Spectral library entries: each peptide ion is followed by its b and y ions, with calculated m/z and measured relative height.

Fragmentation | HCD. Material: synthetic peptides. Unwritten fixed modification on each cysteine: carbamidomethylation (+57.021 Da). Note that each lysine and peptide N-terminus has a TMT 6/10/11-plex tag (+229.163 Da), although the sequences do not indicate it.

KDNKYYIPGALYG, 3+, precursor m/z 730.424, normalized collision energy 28
239.103	494 "y2"
351.731	99 "b2++"
352.187	44 "y3"
577.298	285 "y6"
587.382	33 "b4++"
668.913	66 "b5++"
690.382	22 "y7"
702.455	33 "b2"
750.445	395 "b6++"
806.987	999 "b7++"
884.024	110 "b9++"
919.543	549 "b10++"
976.085	505 "b11++"

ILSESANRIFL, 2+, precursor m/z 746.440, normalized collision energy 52
132.102	20 "y1"
279.170	140 "y2"
343.254	999 "b1"
456.338	519 "b2"
543.370	330 "b3"
548.355	30 "y4"
662.398	10 "y5"
672.413	370 "b4"
759.445	240 "b5"
820.468	40 "y7"
830.482	50 "b6"
944.525	50 "b7"
1036.542	40 "y9"
1149.626	20 "y10"

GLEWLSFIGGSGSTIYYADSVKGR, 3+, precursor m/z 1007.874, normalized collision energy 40
175.119	300 "y1"
232.140	90 "y2"
287.192	200 "b1"
388.253	400 "y5++"
400.276	310 "b2"
529.318	999 "b3"
589.398	100 "y3"
644.348	140 "y9++"
715.398	839 "b4"
775.499	599 "y5"
828.482	629 "b5"
890.526	220 "y6"
915.514	709 "b6"
961.563	240 "y7"
980.521	70 "y17++"
1062.582	390 "b7"
1124.626	480 "y8"
1175.666	210 "b8"
1287.689	330 "y9"
1289.709	130 "b10"
1400.774	70 "y10"

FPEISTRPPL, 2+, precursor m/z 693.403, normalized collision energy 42
229.155	769 "y2"
326.207	999 "y3"
377.239	859 "b1"
474.291	30 "b2"
482.309	40 "y4"
530.803	140 "b7++"
583.356	50 "y5"
603.334	420 "b3"
670.388	140 "y6"
716.418	160 "b4"
783.472	220 "y7"
803.450	120 "b5"
904.498	80 "b6"
912.515	70 "y8"
1009.568	549 "y9"
1157.652	50 "b8"

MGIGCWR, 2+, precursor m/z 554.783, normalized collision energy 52
175.119	889 "y1"
361.211	480 "b1"
418.232	999 "b2"
521.229	40 "y3"
531.316	320 "b3"
578.250	40 "y4"
588.338	370 "b4"
748.356	110 "y6"

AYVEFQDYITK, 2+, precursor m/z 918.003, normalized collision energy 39
301.207	959 "b1"
376.276	589 "y1"
464.271	999 "b2"
477.323	669 "y2"
563.339	460 "b3"
590.407	220 "y3"
692.382	589 "b4"
753.471	370 "y4"
839.450	160 "b5"
868.498	130 "y5"
967.509	80 "b6"
996.556	80 "y6"
1082.536	340 "b7"
1143.625	90 "y7"
1245.599	80 "b8"
1272.667	50 "y8"
1358.683	30 "b9"
1371.736	20 "y9"
1534.799	10 "y10"

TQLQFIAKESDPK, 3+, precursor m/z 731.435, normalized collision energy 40
331.218	110 "b1"
376.276	170 "y1"
459.276	160 "b2"
473.328	999 "y2"
572.361	110 "b3"
581.348	20 "y6++"
588.355	30 "y3"
616.866	30 "y7++"
673.408	20 "y8++"
675.387	40 "y4"
694.937	30 "b8++"
700.419	170 "b4"
746.942	10 "y9++"
759.458	40 "b9++"
802.974	20 "b10++"
804.430	30 "y5"
810.972	20 "y10++"
847.488	130 "b5"
860.488	240 "b11++"
867.514	10 "y11++"
931.543	20 "y12++"
960.572	100 "b6"
1031.609	60 "b7"
1232.725	40 "y7"
1345.809	10 "y8"

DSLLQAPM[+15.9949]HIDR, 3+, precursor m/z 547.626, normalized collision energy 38
175.119	220 "y1"
270.648	110 "y4++"
290.146	60 "y2"
344.166	30 "y5++"
345.197	50 "b1"
392.692	200 "y6++"
403.230	110 "y3"
428.211	30 "y7++"
432.229	260 "b2"
540.289	250 "y4"
545.313	999 "b3"
658.397	559 "b4"
687.324	40 "y5"
784.377	140 "y6"
786.456	220 "b5"
855.414	40 "y7"
857.493	80 "b6"
983.473	10 "y8"